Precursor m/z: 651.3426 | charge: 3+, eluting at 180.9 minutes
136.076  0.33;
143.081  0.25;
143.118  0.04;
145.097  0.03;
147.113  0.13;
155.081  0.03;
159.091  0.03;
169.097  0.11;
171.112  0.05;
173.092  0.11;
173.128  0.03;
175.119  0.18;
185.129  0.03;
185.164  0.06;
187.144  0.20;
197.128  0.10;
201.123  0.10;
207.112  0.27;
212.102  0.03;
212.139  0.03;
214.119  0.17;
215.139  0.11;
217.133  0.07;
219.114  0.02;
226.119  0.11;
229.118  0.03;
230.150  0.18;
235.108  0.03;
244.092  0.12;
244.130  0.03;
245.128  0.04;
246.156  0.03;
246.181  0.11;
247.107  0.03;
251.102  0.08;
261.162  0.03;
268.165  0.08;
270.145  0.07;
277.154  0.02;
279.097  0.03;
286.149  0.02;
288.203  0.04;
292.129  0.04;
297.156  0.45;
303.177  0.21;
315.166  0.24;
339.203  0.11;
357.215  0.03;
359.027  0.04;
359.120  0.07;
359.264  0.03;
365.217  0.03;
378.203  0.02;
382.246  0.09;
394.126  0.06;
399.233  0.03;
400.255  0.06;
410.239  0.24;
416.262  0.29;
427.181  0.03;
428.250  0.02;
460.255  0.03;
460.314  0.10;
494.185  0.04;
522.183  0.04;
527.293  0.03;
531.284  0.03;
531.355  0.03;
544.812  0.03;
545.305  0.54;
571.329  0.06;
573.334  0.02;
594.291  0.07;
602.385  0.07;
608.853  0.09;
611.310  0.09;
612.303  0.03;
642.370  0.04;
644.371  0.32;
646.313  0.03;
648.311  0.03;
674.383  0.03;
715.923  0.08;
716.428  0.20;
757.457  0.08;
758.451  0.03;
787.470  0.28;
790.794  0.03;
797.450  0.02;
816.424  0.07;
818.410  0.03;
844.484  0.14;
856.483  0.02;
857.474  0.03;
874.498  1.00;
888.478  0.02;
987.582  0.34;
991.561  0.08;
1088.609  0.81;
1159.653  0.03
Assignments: 175.119 y1 +R; 246.156 y2 +A; 303.177 y3 +G; 416.262 y4 +L; 545.305 y5 +E; 644.371 y6 +V; 757.457 y7 +L; 844.484 y8 +S; 991.561 y9 +F; 1088.609 y10 +P; 544.812 y10^2+; 608.853 y11^2+ +K; 715.923 y13^2+ +LT; 797.450 y14^2+ +Y; 244.092 b3 +GAD; 359.120 b4 +D; 522.183 b5 +Y; 286.149 y3-NH3; 399.233 y4-NH3; 527.293 y5-H2O; 646.313 b12-NH3^2+; 816.424 b15-H2O^2+; 494.185 a5; 378.203 int. YLT; 394.126 int. DDY; 460.255 int. KPFS; 136.076 Imm-Y
Assignment: GADDYLTKPFSLVELGAR
P(correct): 0.95
Chemical formula: C88H138N22O28 | Matched intensity: 36% | Cleavages seen: 14 of 17
Looks chimeric with: AAATISANAATIVK/2 at m/z 651.37, with 143.081 b2; 147.113 y1; 214.119 b3; 246.181 y2; 315.166 b4; 359.264 y3; 428.250 b5; 460.314 y4; 602.385 y6; 716.428 y7; 787.470 y8; 874.498 y9; 987.582 y10

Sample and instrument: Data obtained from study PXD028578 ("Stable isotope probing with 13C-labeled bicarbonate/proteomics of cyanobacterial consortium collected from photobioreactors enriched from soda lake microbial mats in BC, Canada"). The sample derives from Phormidium sp. OSCR. Experimental condition: material: cell pellet; treatment: 13C-bicarbonate (2% 13C); setting: stirred photobioreactor, 16:8 h light:dark. The protease here was trypsin. Spectra were recorded on Q Exactive using HCD fragmentation.